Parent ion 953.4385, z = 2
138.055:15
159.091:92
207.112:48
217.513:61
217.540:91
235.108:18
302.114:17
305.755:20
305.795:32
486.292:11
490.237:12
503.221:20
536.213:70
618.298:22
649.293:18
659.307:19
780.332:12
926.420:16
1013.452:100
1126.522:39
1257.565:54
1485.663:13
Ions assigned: 159.091 [W immonium]; 207.112 [a2]; 235.108 [b2]; 302.114 [int. WD]; 490.237 [y4]; 536.213 [b4]; 618.298 [y5]; 649.293 [b5]; 780.332 [b6]; 926.420 [y7]; 1013.452 [y8]; 1126.522 [y9]; 1257.565 [y10]; 1485.663 [y12]
Match: AYWDIMISNH[+57.0215]QNSNR
Assignment confidence: fair
Alternative assignments: nothing close

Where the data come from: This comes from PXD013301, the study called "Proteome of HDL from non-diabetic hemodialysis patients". This one is from Homo sapiens. The study characterises the protein composition of HDL particles isolated from plasma of non-diabetic hemodialysis patients and compares it with HDL from healthy potential kidney donors. Label-free quantification identifies HDL proteins that are more or less abundant in hemodialysis patients. The sample: material: HDL from plasma; clinical group: healthy control (potential kidney donor). The digestion used trypsin. Instrument of acquisition: Q Exactive.